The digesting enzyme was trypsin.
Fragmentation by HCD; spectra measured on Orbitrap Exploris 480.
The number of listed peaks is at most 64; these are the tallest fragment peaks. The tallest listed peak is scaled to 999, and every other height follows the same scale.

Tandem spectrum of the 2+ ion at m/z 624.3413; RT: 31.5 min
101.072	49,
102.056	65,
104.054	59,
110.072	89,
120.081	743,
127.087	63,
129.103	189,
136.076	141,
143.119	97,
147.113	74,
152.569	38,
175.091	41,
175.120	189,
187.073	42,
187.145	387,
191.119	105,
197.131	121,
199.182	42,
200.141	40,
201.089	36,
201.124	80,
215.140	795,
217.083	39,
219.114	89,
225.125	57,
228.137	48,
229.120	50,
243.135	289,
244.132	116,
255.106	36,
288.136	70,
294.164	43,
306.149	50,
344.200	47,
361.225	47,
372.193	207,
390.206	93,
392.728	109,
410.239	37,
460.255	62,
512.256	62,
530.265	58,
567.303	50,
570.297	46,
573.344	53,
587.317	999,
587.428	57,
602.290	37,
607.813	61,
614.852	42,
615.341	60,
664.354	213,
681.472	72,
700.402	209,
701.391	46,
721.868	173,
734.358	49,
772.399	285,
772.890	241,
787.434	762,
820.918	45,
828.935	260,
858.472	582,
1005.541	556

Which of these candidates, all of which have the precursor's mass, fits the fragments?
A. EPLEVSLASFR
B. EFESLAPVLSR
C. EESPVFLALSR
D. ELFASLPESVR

(D)

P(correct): 99%
Annotation: y1 175.12 | y3 361.23 | y5 587.32 | y5^2 294.16 | y6 700.40 | y7 787.43 | y8 858.47 | y9 1005.54 | b2 243.14 | b3 390.21 | b2-18 225.13 | b3-18 372.19 | b5-18 530.27 | a1 102.06 | a2 215.14 | FA-28 internal 191.12 | SL internal 201.12 | ES internal 217.08 | FA internal 219.11 | imm(F) 120.08